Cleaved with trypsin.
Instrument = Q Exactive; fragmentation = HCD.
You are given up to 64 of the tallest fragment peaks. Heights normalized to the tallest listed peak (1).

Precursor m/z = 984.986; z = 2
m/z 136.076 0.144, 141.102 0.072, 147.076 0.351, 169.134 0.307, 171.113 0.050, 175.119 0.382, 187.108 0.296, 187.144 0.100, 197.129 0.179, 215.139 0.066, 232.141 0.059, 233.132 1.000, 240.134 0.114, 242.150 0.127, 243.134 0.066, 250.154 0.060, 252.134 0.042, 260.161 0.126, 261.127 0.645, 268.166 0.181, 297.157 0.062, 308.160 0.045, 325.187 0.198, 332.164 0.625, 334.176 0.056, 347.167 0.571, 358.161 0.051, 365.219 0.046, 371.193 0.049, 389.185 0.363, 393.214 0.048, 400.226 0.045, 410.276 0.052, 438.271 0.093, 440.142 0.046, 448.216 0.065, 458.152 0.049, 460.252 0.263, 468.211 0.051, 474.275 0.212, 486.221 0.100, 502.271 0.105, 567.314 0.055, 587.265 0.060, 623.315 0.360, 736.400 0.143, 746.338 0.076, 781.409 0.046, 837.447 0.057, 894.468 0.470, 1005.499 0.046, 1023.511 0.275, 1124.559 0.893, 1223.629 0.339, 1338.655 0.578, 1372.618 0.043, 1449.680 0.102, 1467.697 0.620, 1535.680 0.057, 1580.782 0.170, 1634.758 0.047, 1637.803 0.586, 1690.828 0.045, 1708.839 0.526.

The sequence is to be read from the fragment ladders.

Precursor at m/z 984.986 and 2+, hence neutral mass 1967.957 Da.

y-ion ladder, read starting at the C-terminus, from H2O plus a proton (19.018):
y1 175.119: +156.101 = R
y3 347.167: +172.048 = a gap (could be D + G, in either order)
y4 460.252: +113.085 = L/I
y5 623.315: +163.063 = Y
y6 736.400: +113.085 = L/I
y7 837.447: +101.047 = T
y8 894.468: +57.021 = G
y9 1023.511: +129.043 = E
y10 1124.559: +101.048 = T
y11 1223.629: +99.070 = V
y12 1338.655: +115.026 = D
y13 1467.697: +129.042 = E
y14 1580.782: +113.085 = L/I
y15 1637.803: +57.021 = G
y16 1708.839: +71.036 = A
Mass difference, last y ion to MH+: 260.13 = a gap (could be L/I + M(+15.99), or P + Y, in either order)

b ladder as read from the N-terminus, with a proton (1.007) as the base:
b2 261.127: +260.120 = a gap (could be L/I + M(+15.99), or P + Y, in either order)
b3 332.164: +71.037 = A
b4 389.185: +57.021 = G
b5 502.271: +113.086 = L/I
b7 746.338: +244.067 = a gap (could be D + E, in either order)

So far the sequence reads (260.120 Da)AGLEDVTEGTLYL(172.048 Da)R, with masses in place of the unread parts. Any L could be I.

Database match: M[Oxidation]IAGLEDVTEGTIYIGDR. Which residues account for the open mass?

260.120 = M[Oxidation]I (calculated 260.119)
172.048 = GD (calculated 172.048)
Total: 1967.951 Da calculated, 1967.957 Da from the precursor.

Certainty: 0.99
Identified fragments:
  175.12 y1
  347.17 y3
  460.25 y4
  623.32 y5
  736.40 y6
  837.45 y7
  894.47 y8
  1023.51 y9
  1124.56 y10
  1223.63 y11
  1338.66 y12
  1467.70 y13
  1580.78 y14
  1637.80 y15
  1708.84 y16
  261.13 b2
  332.16 b3
  389.19 b4
  502.27 b5
  746.34 b7
  1005.50 y9-H2O
  1449.68 y13-H2O
  1690.83 y16-H2O
  197.13 b2-CH4SO
  268.17 b3-CH4SO
  325.19 b4-CH4SO
  438.27 b5-CH4SO
  567.31 b6-CH4SO
  781.41 b8-CH4SO
  233.13 a2
  474.28 a5
  171.11 internal GL
  187.14 internal TI-CO
  215.14 internal TI
  242.15 internal IAG
  243.13 internal LE
  334.18 internal YIG
  358.16 internal LED
  371.19 internal AGLE
  136.08 Y immonium